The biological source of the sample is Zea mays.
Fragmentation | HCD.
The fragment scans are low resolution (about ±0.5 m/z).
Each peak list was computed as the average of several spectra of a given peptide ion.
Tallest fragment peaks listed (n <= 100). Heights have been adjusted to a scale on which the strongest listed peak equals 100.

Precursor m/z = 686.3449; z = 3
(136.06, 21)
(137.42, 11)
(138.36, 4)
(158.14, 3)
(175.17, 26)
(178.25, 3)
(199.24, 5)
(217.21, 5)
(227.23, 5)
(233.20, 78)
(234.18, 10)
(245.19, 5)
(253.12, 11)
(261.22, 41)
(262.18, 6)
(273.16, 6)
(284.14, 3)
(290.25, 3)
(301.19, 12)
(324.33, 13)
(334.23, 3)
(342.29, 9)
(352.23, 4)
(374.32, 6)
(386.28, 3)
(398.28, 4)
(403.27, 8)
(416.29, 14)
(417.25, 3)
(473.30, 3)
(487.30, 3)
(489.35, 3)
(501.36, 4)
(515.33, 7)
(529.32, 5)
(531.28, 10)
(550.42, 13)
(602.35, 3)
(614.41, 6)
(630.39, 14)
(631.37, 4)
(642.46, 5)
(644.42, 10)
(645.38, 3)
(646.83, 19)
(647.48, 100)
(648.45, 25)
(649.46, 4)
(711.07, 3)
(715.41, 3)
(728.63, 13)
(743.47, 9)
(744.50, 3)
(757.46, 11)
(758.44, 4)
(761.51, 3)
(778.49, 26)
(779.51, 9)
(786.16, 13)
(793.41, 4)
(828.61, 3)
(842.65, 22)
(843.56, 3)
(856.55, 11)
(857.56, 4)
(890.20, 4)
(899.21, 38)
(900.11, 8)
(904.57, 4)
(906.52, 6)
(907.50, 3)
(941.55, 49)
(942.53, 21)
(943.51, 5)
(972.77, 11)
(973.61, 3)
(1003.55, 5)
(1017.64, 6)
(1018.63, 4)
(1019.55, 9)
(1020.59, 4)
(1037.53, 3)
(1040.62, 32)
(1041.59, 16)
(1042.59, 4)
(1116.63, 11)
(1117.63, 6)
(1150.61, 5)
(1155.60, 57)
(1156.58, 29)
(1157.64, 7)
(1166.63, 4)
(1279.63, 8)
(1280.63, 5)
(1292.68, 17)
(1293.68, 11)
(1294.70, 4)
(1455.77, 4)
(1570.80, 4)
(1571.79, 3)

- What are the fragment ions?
  175.17: y1, 290.25: y2, 403.27: y3, 550.42: y4, 647.48: y5, 324.33: y5++, 778.49: y6, 941.55: y7, 1040.62: y8, 1155.60: y9, 1292.68: y10, 646.83: y10++, 1455.77: y11, 728.63: y11++, 1570.80: y12, 786.16: y12++, 842.65: y13++, 899.21: y14++, 972.77: y15++, 261.22: b2, 374.32: b3, 602.35: b5, 1017.64: b8, 1116.63: b9, 1279.63: b10, 158.14: y1-NH3, 273.16: y2-NH3, 386.28: y3-NH3, 630.39: y5-NH3, 761.51: y6-NH3, 233.20: a2, 136.06: immonium Y, 648.45: y5 iso1, 779.51: y6 iso1, 942.53: y7 iso1, 1018.63: b8 iso1, 1041.59: y8 iso1, 1117.63: b9 iso1, 1156.58: y9 iso1, 1280.63: b10 iso1, 1293.68: y10 iso1, 1571.79: y12 iso1

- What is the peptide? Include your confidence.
  LFILDYHDVYMPFLDR
P(correct): 0.99

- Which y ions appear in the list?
  y1, y2, y3, y4, y5, y6, y7, y8, y9, y10, y11, y12, y13, y14 and y15.